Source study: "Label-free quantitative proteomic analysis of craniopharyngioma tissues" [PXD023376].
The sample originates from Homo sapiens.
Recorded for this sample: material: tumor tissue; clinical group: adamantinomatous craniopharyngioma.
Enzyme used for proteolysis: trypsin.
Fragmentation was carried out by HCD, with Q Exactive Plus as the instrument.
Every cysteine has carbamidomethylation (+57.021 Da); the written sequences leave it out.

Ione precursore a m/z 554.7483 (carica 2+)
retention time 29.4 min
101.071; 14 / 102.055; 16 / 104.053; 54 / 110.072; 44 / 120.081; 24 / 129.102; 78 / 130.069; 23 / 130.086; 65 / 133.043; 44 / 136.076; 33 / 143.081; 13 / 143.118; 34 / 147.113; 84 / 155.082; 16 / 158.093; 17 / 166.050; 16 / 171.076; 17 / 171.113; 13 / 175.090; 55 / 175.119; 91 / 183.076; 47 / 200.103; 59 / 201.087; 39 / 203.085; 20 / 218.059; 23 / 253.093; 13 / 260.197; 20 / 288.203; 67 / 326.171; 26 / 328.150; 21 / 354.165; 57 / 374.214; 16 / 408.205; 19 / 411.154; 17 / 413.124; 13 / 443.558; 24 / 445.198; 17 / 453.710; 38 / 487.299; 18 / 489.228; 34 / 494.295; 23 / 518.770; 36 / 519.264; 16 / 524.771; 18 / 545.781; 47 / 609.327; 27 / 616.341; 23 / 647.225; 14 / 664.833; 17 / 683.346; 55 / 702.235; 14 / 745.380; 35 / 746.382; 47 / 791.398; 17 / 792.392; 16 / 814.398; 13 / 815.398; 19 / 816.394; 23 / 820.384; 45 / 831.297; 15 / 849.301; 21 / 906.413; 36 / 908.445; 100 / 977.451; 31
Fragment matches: y1 +K (147.113), y2 +L (260.197), y4 +SF (494.295), y5 +D (609.327), y6 +H (746.382), y7 +C (906.413), y7^2 (453.710), y8 +A (977.451), y8^2 (489.228), b2 +MA (203.085), b6 (702.235), b7 +F (849.301), y1-H2O (129.102), y1-NH3 (130.086), y7-NH3^2 (445.198), b7-H2O (831.297), a2 (175.090), internal-CHD (413.124), imm. M (104.053), imm. H (110.072), imm. F (120.081), imm. C(cam) (133.043)
ID: MACHDSFLK
Match probability: 0.99
Mass error: -1.9 ppm; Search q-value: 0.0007; Taxon: Homo sapiens; Neutral mass: 1107.482 Da; Termini: one end was not made by the enzyme